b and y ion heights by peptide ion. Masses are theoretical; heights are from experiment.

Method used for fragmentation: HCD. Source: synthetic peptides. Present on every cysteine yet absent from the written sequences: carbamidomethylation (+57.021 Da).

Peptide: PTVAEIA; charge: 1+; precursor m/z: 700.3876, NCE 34
199.108;0.23 <b2>
203.139;0.04 <y2>
298.176;0.37 <b3>
332.182;0.01 <y3>
369.213;0.40 <b4>
498.256;1.00 <b5>
502.287;0.02 <y5>
611.340;0.26 <b6>

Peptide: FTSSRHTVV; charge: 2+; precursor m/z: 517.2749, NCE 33
118.086;0.05 <y1>
217.155;0.13 <y2>
249.123;0.24 <b2>
358.677;0.16 <b6(2+)>
393.217;0.07 <y7(2+)>
409.201;0.73 <b7(2+)>
443.741;0.20 <y8(2+)>
455.261;0.05 <y4>
458.735;0.28 <b8(2+)>
579.289;0.10 <b5>
611.362;0.08 <y5>
698.394;0.18 <y6>
716.347;0.29 <b6>
785.426;1.00 <y7>
817.395;0.22 <b7>
886.474;0.49 <y8>
916.464;0.05 <b8>

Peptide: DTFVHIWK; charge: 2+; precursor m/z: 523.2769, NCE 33
147.113;0.42 <y1>
217.082;0.74 <b2>
292.171;0.17 <y4(2+)>
333.192;0.84 <y2>
341.705;0.12 <y5(2+)>
364.150;0.18 <b3>
415.240;0.34 <y6(2+)>
446.276;0.46 <y3>
463.219;0.07 <b4>
465.763;0.21 <y7(2+)>
583.335;1.00 <y4>
600.278;0.42 <b5>
682.404;0.92 <y5>
713.362;0.27 <b6>
829.472;0.70 <y6>

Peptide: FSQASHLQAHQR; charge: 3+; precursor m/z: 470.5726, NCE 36
175.119;0.41 <y1>
235.108;0.11 <b2>
303.178;0.30 <y2>
320.170;0.06 <y5(2+)>
440.236;0.32 <y3>
445.241;0.43 <y7(2+)>
488.757;0.18 <y8(2+)>
511.274;0.55 <y4>
524.276;0.17 <y9(2+)>
588.305;0.04 <y10(2+)>
631.821;0.23 <y11(2+)>
639.332;1.00 <y5>
752.416;0.90 <y6>
889.475;0.23 <y7>
976.507;0.28 <y8>
1047.544;0.22 <y9>

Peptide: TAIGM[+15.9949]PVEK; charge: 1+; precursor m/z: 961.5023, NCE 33
173.092;0.04 <b2>
276.155;0.17 <y2>
286.176;0.02 <b3>
343.198;0.11 <b4>
375.224;0.04 <y3>
472.277;1.00 <y4>
490.233;0.07 <b5>
619.312;0.04 <y5>
676.333;0.10 <y6>
686.354;0.03 <b7>
789.417;0.05 <y7>
815.397;0.01 <b8>

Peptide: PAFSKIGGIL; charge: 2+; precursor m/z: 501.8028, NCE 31
132.102;0.37 <y1>
169.097;1.00 <b2>
245.186;0.08 <y2>
316.166;0.17 <b3>
379.713;0.07 <b8(2+)>
403.198;0.07 <b4>
436.255;0.08 <b9(2+)>
472.313;0.08 <y5>
531.293;0.08 <b5>
600.408;0.13 <y6>
644.377;0.07 <b6>
687.440;0.39 <y7>
701.398;0.04 <b7>
758.420;0.25 <b8>
834.508;0.92 <y8>
871.504;0.16 <b9>
905.545;0.68 <y9>

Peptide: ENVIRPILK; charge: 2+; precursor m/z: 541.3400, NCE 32
147.113;1.00 <y1>
244.093;0.75 <b2>
260.197;0.46 <y2>
343.161;0.21 <b3>
419.797;0.11 <y7(2+)>
456.245;0.07 <b4>
470.334;0.21 <y4>
476.819;0.36 <y8(2+)>
612.346;0.18 <b5>
626.435;0.43 <y5>
739.519;0.89 <y6>
822.483;0.57 <b7>
838.587;0.54 <y7>
935.567;0.79 <b8>